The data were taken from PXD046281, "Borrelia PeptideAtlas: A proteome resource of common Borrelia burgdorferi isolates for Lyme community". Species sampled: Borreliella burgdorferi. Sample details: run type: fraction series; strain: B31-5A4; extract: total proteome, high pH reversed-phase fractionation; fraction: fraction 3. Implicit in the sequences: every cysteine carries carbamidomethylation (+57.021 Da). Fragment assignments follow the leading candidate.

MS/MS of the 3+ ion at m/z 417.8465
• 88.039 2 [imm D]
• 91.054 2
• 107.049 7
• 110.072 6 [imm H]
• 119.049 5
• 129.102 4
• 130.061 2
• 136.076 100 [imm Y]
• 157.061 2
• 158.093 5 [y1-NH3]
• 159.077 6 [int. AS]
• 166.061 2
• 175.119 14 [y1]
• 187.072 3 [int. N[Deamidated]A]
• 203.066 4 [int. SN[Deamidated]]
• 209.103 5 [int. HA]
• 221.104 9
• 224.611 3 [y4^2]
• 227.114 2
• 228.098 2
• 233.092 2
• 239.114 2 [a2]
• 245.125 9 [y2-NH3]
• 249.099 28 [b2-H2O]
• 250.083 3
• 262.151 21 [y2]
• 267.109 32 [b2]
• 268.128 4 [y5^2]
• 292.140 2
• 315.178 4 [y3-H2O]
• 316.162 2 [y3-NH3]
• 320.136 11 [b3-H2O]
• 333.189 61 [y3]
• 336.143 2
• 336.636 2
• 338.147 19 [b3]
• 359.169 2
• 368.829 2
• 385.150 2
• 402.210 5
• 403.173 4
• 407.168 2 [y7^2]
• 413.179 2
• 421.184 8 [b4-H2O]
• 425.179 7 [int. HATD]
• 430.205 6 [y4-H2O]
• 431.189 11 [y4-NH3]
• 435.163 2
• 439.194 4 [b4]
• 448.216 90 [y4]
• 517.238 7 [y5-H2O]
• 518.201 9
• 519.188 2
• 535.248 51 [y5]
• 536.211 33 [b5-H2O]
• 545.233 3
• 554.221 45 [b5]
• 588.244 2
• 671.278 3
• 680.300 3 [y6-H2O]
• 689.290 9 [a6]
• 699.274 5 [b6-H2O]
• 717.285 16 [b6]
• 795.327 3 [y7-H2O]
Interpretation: EHATDYSN[Deamidated]ASR - confident
Calculated monoisotopic mass: 1250.5164 Da | Precursor error: +1.0 ppm | Intensity explained: 88% | Bond coverage: 9 of 10 | Order not fixed by the main ion series: E1-H2